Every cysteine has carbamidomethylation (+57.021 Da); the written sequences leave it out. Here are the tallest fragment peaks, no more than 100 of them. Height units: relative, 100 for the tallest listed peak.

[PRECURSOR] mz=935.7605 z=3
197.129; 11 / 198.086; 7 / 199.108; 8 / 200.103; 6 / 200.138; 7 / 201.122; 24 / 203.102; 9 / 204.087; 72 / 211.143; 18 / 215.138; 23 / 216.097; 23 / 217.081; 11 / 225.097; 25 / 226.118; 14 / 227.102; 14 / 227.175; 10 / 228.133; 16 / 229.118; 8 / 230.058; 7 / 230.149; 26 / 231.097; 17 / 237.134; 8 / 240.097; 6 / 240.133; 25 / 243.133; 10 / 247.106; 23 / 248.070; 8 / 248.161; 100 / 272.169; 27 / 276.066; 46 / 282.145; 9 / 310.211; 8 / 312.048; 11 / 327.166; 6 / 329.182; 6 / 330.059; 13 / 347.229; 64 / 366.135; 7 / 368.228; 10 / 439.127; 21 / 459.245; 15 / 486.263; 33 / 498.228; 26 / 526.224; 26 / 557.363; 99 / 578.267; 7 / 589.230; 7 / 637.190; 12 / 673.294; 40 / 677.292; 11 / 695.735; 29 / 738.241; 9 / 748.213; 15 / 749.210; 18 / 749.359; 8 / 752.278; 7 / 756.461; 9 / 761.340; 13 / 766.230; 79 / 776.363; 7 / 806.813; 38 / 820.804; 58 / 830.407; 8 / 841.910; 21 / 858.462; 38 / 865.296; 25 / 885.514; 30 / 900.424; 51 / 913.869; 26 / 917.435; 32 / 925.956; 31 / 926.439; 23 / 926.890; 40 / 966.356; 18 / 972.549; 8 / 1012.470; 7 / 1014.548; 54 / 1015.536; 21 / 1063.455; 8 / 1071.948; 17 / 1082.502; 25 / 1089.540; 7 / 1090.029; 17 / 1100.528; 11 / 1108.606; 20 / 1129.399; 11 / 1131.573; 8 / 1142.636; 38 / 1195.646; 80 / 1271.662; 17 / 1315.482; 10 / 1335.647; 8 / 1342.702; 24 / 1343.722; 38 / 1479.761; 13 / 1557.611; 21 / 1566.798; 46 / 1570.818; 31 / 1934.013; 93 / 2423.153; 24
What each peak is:
248.16 y2 +TK
347.23 y3 +V
557.36 y5 +PI
756.46 y7 +AQ
885.51 y8 +E
1014.55 y9 +E
1142.64 y10 +K
1271.66 y11 +E
1570.82 y14 +GEL
1934.01 y17 +VTY
1089.54 y19^2 +DE
230.15 y2-H2O
858.46 y15-H2O^2
310.21 internal-PIV
ID: [+42.0106]-CDYM[+15.9949]DEVTYGELEKEEAQPIVTK
Match confidence: 80%
Not ruled out: CDYM[+15.9949]DEVTYGELEK[+42.0106]EEAQPIVTK, probability 5%
The site of the modification is ambiguous.
Measured neutral mass: 2804.260 Da

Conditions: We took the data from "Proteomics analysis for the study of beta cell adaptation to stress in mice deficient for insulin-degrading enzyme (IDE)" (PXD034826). The sample derives from Mus musculus. Islets (~100 per mouse) lysed in RIPA, ethanol-precipitated, reduced/alkylated (TCEP/CAA), trypsin digested; nanoLC on 50 cm C18 column, 180 min gradient, Q Exactive Plus, top-10 data-dependent HCD, triplicate injections. Protein digestion was performed with trypsin. Processing: isotope clusters collapsed and converted to charge 1; other peaks left as measured.